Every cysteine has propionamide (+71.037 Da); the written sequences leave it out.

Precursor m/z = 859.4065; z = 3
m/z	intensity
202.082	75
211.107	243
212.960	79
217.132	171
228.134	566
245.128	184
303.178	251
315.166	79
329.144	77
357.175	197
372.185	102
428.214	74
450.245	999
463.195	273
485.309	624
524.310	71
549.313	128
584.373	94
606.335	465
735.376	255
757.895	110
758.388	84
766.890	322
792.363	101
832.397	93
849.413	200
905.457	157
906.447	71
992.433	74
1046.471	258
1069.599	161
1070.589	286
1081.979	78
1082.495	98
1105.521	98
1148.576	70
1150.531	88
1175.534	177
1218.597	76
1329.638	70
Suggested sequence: INSVAPGTIYSETAFSNYDYLTK with a sodium ion in place of a proton (+21.982 Da) (unlocalised)
Confidence in the match: tentative
Neutral mass: 2575.198 Da
Annotated peaks:
m/z 211.11: b2-NH3+
m/z 228.13: b2+
m/z 315.17: b3+
m/z 524.31: y4+
m/z 1046.47: y18++
m/z 1081.98: y19++
m/z 1150.53: y9+

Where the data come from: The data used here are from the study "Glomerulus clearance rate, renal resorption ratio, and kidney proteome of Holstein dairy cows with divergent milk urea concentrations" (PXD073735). Source organism: Bos taurus. The sample: strain: German Holstein; material: kidney cortex and medulla; medium: total mixed ration, 15% crude protein. The proteins were cleaved with trypsin. These spectra were measured on Q Exactive HF.